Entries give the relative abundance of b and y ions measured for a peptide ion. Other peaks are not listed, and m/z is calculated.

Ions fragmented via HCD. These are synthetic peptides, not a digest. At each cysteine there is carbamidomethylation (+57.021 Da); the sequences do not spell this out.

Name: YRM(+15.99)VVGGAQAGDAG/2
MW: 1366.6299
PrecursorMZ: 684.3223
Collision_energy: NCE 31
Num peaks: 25
147.076 32 y2+
262.103 12 y3+
319.125 8 y4+
320.172 5 b2+
390.162 18 y5+
425.716 27 b8++
467.207 6 b3+
489.745 50 b9++
518.221 9 y6+
525.263 38 b10++
553.774 7 b11++
566.276 28 b4+
602.791 11 y13++
611.288 33 b12++
646.806 3 b13++
665.344 100 b5+
703.301 9 y9+
722.365 23 b6+
779.387 23 b7+
802.369 5 y10+
850.424 63 b8+
978.483 62 b9+
1049.520 28 b10+
1106.541 14 b11+
1221.568 11 b12+

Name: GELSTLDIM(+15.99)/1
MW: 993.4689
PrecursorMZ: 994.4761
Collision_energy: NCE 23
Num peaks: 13
166.053 8 y1+
279.137 15 y2+
300.155 6 b3+
387.187 5 b4+
394.164 17 y3+
488.235 10 b5+
507.248 36 y4+
601.319 46 b6+
608.296 26 y5+
695.328 22 y6+
716.346 81 b7+
808.412 15 y7+
829.430 100 b8+

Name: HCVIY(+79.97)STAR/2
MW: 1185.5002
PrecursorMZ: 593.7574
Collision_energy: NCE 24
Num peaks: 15
175.119 13 y1+
246.156 4 y2+
298.097 90 b2+
395.678 1 y6++
397.165 26 b3+
434.236 5 y4+
510.249 12 b4+
525.228 45 y8++
677.265 22 y5+
753.279 4 b5+
790.349 47 y6+
889.418 100 y7+
941.359 1 b7+
1012.396 4 b8+
1049.449 59 y8+

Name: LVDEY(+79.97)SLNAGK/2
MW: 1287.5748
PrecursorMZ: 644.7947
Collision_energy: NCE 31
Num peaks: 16
147.113 3 y1+
204.134 8 y2+
213.160 25 b2+
275.171 11 y3+
328.187 9 b3+
389.214 17 y4+
457.229 1 b4+
481.205 2 y8++
502.298 6 y5+
538.718 7 y9++
588.253 5 y10++
589.330 17 y6+
832.360 23 y7+
961.403 15 y8+
1076.430 100 y9+
1175.498 8 y10+

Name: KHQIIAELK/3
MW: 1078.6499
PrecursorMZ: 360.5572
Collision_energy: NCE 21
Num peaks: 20
147.113 10 y1+
197.614 3 b3++
230.642 4 y4++
254.156 9 b4++
260.197 35 y2+
266.161 4 b2+
287.184 7 y5++
310.698 8 b5++
346.216 2 b6++
389.239 9 y3+
394.220 14 b3+
410.737 6 b7++
460.277 100 y4+
476.285 3 y8++
507.304 21 b4+
573.361 35 y5+
620.388 2 b5+
686.445 2 y6+
691.425 2 b6+
820.468 3 b7+